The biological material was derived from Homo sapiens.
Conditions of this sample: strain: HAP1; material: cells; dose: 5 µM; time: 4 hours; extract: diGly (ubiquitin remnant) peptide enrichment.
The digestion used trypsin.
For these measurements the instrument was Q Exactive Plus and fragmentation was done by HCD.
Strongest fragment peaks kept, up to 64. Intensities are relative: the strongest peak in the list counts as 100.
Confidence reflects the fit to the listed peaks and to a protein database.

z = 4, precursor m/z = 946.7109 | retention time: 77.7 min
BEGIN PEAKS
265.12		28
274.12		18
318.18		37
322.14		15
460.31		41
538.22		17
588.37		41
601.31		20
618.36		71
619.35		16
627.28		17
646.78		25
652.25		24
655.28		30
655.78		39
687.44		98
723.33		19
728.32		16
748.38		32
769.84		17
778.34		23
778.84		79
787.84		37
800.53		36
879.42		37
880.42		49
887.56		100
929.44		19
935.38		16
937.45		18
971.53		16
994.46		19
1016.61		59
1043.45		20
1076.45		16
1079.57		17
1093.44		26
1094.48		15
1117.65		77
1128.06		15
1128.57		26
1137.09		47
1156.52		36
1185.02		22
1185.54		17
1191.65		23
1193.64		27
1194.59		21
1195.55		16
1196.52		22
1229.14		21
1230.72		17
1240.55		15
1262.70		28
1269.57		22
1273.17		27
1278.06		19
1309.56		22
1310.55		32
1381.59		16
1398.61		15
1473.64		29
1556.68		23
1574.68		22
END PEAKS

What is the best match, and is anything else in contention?
TYGNTDGPETGFSAIDTDERNSGPALTESLVQTLVK
Estimated probability: 0.99

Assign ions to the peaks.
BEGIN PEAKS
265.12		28 [b2]
274.12		18 [none]
318.18		37 [none]
322.14		15 [b3]
460.31		41 [y4]
538.22		17 [none]
588.37		41 [y5]
601.31		20 [none]
618.36		71 [none]
619.35		16 [none]
627.28		17 [none]
646.78		25 [none]
652.25		24 [b6]
655.28		30 [none]
655.78		39 [none]
687.44		98 [y6]
723.33		19 [none]
728.32		16 [none]
748.38		32 [none]
769.84		17 [none]
778.34		23 [none]
778.84		79 [none]
787.84		37 [none]
800.53		36 [y7]
879.42		37 [none]
880.42		49 [none]
887.56		100 [y8]
929.44		19 [none]
935.38		16 [b9]
937.45		18 [none]
971.53		16 [y18 2+]
994.46		19 [none]
1016.61		59 [y9]
1043.45		20 [none]
1076.45		16 [none]
1079.57		17 [y20 2+]
1093.44		26 [b11]
1094.48		15 [none]
1117.65		77 [y10]
1128.06		15 [none]
1128.57		26 [y21-NH3 2+]
1137.09		47 [y21 2+]
1156.52		36 [none]
1185.02		22 [none]
1185.54		17 [none]
1191.65		23 [none]
1193.64		27 [y22 2+]
1194.59		21 [none]
1195.55		16 [none]
1196.52		22 [none]
1229.14		21 [y23 2+]
1230.72		17 [y11]
1240.55		15 [none]
1262.70		28 [none]
1269.57		22 [none]
1273.17		27 [none]
1278.06		19 [none]
1309.56		22 [none]
1310.55		32 [none]
1381.59		16 [none]
1398.61		15 [none]
1473.64		29 [none]
1556.68		23 [none]
1574.68		22 [none]
END PEAKS